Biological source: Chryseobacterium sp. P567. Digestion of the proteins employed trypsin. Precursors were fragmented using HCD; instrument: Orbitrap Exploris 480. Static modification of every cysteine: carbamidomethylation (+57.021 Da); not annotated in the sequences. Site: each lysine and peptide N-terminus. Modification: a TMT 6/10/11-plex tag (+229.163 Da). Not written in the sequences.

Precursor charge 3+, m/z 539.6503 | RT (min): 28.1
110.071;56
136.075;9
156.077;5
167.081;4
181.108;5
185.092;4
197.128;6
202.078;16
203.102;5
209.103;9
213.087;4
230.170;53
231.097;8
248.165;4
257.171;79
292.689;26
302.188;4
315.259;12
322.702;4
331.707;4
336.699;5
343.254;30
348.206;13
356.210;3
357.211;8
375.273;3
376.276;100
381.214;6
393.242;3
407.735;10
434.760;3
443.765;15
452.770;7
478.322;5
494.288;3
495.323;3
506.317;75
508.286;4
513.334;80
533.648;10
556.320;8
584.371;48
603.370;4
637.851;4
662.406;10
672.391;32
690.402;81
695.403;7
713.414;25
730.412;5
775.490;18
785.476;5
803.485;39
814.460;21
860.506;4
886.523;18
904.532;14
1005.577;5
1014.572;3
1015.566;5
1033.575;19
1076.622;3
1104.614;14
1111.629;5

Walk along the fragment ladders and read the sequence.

Converting the precursor at m/z 539.6503 (3+) to neutral mass gives 1615.929 Da.

y series read C-terminus first; origin at water plus a proton (19.018):
y1 376.276: +357.258 = K(+229.16)
y2 513.334: +137.058 = H
y3 584.371: +71.037 = A
y4 713.414: +129.043 = E
y5 814.460: +101.046 = T
y7 1014.572: +200.112 = a mass that would fit L/I + S, or T + V
y8 1111.629: +97.057 = P
From: last y ion; to: whole peptide (MH+); difference: 505.31 = a mass that would fit L/I + Y, after taking off the terminal +229.16

Stepping through the b ions from the N-terminus, beginning from a proton (1.007):
b1 343.254: +342.247 = L/I with the terminal +229.16
b2 506.317: +163.063 = Y
b3 603.370: +97.053 = P
b4 690.402: +87.032 = S
b5 803.485: +113.083 = L/I
b6 904.532: +101.047 = T
b7 1033.575: +129.043 = E
b8 1104.614: +71.039 = A
Interval from the last b ion to the full peptide (MH+ less H2O): 494.31 = a mass that would fit H + K(+229.16)

Peptide: IYPSLTEAHK | calculated mass: 1615.934 Da. The masses do not tell L from I, so that choice is not read from the ladders.

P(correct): 99%
Assignments: 376.276 is y1+ | 690.402 is b4+ | 513.334 is y2+ | 257.171 is y2++ | 506.317 is b2+ | 110.071 is immonium H | 230.170 is cleaved tag | 584.371 is y3+ | 803.485 is b5+ | 672.391 is b4-H2O+ | 343.254 is b1+ | 292.689 is y3++ | 713.414 is y4+ | 814.460 is y5+ | 1033.575 is b7+ | 775.490 is a5+ | 886.523 is b6-H2O+ | 1104.614 is b8+ | 904.532 is b6+ | 348.206 is y4-H2O++ | 315.259 is a1+ | 407.735 is y5++ | 533.648 is prec-H2O+++ | 662.406 is a4+ | 209.103 is int AH | 136.075 is immonium Y | 231.097 is int TE | 556.320 is y8++ | 357.211 is y4++ | 695.403 is y4-H2O+ | 1015.566 is b7-H2O+ | 785.476 is b5-H2O+ | 1111.629 is y8+ | 1005.577 is a7+ | 181.108 is int AH-CO | 478.322 is a2+ | 203.102 is int TE-CO | 185.092 is int PS | 167.081 is int PS-H2O | 637.851 is y9++ | 213.087 is int TE-H2O | 603.370 is b3+ | 1076.622 is a8+ | 1014.572 is y7+ | 495.323 is y2-H2O+